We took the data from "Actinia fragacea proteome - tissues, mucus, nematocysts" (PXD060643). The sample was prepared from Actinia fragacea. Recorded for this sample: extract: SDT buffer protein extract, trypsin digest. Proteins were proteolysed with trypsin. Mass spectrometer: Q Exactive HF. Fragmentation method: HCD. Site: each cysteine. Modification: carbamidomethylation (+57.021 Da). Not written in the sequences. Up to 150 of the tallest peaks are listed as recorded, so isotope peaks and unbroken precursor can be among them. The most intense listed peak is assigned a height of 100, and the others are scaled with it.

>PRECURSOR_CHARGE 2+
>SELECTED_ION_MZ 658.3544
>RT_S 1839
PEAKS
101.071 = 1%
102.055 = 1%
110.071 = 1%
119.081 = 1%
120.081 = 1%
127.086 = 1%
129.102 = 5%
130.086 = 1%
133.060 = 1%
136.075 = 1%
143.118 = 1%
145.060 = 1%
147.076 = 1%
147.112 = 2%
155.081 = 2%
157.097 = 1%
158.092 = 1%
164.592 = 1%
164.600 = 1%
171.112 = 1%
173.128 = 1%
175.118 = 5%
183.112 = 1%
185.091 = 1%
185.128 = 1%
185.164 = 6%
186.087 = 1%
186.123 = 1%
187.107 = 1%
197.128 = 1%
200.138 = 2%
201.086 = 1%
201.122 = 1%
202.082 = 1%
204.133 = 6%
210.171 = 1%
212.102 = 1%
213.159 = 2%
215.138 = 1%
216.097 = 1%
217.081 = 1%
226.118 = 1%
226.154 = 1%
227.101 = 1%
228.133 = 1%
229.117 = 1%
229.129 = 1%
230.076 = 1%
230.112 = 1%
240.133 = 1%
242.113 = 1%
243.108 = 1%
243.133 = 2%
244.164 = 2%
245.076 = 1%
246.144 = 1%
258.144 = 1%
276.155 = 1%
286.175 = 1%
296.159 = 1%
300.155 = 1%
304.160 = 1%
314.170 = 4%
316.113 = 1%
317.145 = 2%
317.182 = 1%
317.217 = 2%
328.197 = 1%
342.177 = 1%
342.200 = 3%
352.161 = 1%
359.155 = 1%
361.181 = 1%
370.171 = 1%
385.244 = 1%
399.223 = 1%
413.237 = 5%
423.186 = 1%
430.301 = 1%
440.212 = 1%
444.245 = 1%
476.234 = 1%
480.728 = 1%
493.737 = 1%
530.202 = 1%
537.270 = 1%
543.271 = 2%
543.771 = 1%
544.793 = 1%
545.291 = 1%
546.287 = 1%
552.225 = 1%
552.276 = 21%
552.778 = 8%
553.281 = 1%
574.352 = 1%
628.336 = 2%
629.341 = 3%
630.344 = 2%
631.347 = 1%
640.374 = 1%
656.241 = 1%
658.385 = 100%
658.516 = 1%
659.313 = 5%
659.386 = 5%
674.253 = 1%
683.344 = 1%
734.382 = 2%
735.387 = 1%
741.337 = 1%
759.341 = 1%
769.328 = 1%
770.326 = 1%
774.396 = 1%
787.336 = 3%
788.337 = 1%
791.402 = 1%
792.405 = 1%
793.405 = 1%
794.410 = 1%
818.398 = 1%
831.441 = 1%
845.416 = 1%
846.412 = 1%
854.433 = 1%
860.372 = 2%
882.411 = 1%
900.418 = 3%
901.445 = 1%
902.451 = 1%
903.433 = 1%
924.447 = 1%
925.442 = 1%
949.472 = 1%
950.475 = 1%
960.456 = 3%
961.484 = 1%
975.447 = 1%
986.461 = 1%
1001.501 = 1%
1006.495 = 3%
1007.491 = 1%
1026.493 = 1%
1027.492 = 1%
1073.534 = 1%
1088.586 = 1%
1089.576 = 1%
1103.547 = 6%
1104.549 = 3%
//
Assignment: IVPGSQCGSIIGK [99%]
Formula: C56H98N16O18S
Precursor error: -1.8 ppm
Share of listed intensity explained: 27%
Cleavages seen: 9 of 12
Neutral mass: 1314.694 Da
Specificity: one end was not made by the enzyme
Order not fixed by the main ion series: I1-V2, S5-Q6, G8-S9
Ions assigned: Imm-Q 101.071 | y1-H2O+ 129.102 | y1-NH3+ 130.086 | y1+ 147.112 | a2+ 185.164 | y2-H2O+ 186.123 | y2-NH3+ 187.107 | y2+ 204.133 | b2+ 213.159 | internal-GSI-H2O 240.133 | internal-PGS 242.113 | internal-GSI 258.144 | y3+ 317.217 | internal-PGSQ 370.171 | y4+ 430.301 | internal-PGSQC 530.202 | y11-H2O++ 543.271 | y11-H2O++ isotope 543.771 | y11++ 552.276 | y11++ isotope 552.778 | y11++ 2nd isotope 553.281 | y6+ 574.352 | y7+ 734.382 | y7+ isotope 735.387 | y8-NH3+ 845.416 | y9+ 949.472 | y9+ isotope 950.475 | y10+ 1006.495 | y10+ isotope 1007.491 | y11+ 1103.547 | y11+ isotope 1104.549